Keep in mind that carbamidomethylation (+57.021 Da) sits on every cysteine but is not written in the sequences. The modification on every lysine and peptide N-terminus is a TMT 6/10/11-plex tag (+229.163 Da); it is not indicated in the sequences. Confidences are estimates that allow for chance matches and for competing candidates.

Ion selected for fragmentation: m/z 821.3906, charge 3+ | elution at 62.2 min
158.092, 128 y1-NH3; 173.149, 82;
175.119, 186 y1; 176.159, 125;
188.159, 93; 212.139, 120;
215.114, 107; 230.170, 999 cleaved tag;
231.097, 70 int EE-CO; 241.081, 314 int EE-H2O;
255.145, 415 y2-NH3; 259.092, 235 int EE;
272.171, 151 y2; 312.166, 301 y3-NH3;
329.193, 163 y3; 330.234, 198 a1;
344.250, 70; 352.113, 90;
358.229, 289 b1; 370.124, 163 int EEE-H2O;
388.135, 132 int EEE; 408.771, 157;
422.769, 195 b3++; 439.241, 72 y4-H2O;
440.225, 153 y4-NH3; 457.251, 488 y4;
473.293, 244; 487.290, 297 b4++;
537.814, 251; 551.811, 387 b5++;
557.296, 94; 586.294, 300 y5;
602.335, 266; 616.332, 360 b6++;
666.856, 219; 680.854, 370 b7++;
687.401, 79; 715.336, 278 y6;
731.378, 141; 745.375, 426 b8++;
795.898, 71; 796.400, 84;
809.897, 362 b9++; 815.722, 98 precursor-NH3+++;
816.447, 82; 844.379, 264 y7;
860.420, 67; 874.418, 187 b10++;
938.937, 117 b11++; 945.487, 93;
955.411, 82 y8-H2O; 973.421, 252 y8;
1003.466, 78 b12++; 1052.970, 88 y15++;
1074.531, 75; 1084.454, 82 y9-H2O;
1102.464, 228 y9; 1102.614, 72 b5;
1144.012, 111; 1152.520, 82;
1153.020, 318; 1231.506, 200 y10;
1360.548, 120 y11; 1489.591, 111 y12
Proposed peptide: QKEEEEEEEEEEQGPR
Est. probability: 99%
PTMs: only the fixed ones; Theoretical neutral mass: 2461.1498 Da; Bond coverage: 14 of 15; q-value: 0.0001; Protein: Pleckstrin homology domain-containing family F member 1 (PLEKHF1, A0A8D2C1Q6); Location: 227-242; Species: Sus scrofa

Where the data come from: Organism of origin: Sus scrofa domesticus. Experimental condition: material: lung tissue; tmt mix: control and hydrogen sulfide inhalation lung samples; fraction: fraction 4. The digest was prepared with trypsin. These are HCD spectra acquired on Orbitrap Fusion Lumos.